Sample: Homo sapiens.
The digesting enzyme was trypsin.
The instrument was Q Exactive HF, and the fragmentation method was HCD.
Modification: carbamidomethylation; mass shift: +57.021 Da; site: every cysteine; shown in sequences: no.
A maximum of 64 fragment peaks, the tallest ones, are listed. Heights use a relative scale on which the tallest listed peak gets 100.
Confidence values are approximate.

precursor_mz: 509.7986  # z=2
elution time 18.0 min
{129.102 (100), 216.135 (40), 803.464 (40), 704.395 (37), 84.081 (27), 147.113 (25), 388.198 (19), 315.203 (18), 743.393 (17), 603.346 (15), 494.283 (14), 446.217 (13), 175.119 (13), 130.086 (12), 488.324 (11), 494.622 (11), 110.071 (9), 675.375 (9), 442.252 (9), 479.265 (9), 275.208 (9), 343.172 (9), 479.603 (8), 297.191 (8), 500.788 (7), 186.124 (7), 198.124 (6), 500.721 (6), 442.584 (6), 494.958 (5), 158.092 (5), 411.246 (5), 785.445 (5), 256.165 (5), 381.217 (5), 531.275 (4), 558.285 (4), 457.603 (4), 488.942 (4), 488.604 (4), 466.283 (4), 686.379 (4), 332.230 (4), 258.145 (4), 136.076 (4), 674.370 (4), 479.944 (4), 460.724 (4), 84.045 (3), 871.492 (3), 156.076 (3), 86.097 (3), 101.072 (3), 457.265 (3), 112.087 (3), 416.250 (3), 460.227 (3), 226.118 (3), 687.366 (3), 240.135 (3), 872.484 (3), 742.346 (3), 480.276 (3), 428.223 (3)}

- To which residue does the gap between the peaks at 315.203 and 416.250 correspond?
  The gap amounts to 101.047; the matching residue is threonine (T) at residue mass 101.048.

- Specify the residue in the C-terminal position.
  Lysine, K.

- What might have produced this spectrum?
  1. SKVTN(deam)GVGKK | 99%

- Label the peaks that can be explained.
  129.102 = y_1-18 | 216.135 = b_2 | 803.464 = y_8 | 704.395 = y_7 | 84.081 = Imm-K-17 | 147.113 = y_1 | 315.203 = b_3 | 603.346 = y_6 | 130.086 = y_1-17 | 488.324 = y_5 | 275.208 = y_2 | 297.191 = b_3-18 | 198.124 = b_2-18 | 785.445 = y_8-18 | 531.275 = b_5 | 466.283 = y_9^2+ | 686.379 = y_7-18 | 332.230 = y_3 | 416.250 = b_4 | 687.366 = b_7 | 872.484 = b_9

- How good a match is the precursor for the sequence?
  With a calculated m/z of 509.7982, the error comes to +0.8 ppm.

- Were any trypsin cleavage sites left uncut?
  2 missed: after K2 and K9.

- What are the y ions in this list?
  y1, y2, y3, y5, y6, y7, y8 and y9.

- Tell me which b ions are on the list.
  b2, b3, b4, b5, b7 and b9.